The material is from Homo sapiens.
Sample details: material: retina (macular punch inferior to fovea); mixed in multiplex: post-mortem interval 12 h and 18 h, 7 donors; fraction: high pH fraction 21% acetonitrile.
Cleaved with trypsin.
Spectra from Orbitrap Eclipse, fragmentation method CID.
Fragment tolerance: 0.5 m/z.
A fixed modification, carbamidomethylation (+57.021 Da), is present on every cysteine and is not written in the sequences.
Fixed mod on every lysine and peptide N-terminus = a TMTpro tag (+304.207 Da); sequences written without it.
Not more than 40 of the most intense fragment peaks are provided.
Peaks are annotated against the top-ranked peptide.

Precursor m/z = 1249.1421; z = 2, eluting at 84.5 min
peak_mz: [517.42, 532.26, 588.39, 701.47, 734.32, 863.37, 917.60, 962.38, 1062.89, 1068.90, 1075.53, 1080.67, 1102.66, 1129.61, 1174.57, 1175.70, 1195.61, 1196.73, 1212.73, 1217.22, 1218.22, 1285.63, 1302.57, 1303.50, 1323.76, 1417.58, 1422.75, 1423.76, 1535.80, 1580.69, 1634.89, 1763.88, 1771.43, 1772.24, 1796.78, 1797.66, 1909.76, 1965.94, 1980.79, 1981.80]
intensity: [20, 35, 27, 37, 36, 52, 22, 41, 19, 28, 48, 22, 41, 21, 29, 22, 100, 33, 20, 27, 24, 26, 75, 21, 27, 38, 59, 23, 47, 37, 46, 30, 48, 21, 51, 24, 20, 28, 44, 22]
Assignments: 532.26 is y4, 734.32 is y6, 863.37 is y7, 962.38 is y8, 1075.53 is y9, 1174.57 is y10, 1302.57 is y11, 1417.58 is y12, 1580.69 is y13, 1796.78 is y15, 1909.76 is y16, 1980.79 is y17, 517.42 is b2, 588.39 is b3, 701.47 is b4, 917.60 is b6, 1080.67 is b7, 1195.61 is b8, 1323.76 is b9, 1422.75 is b10, 1535.80 is b11, 1634.89 is b12, 1763.88 is b13, 1965.94 is b15, 1285.63 is y11-NH3, 1175.70 is y10 M+1, 1196.73 is b8 M+1, 1303.50 is y11 M+1, 1423.76 is b10 M+1, 1797.66 is y15 M+1, 1981.80 is y17 M+1
Sequences that fit:
  LVALSEYDQVLVESDNENR (almost certain)
Elemental formula: C101[13C]7H174N26[15N]2O39
Calculated monoisotopic mass: 2496.2669 Da
Precursor mass error: +1.1 ppm
Share of listed intensity explained: 82%
Bonds covered: 12 of 18
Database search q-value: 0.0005
Measured neutral mass: 2496.270 Da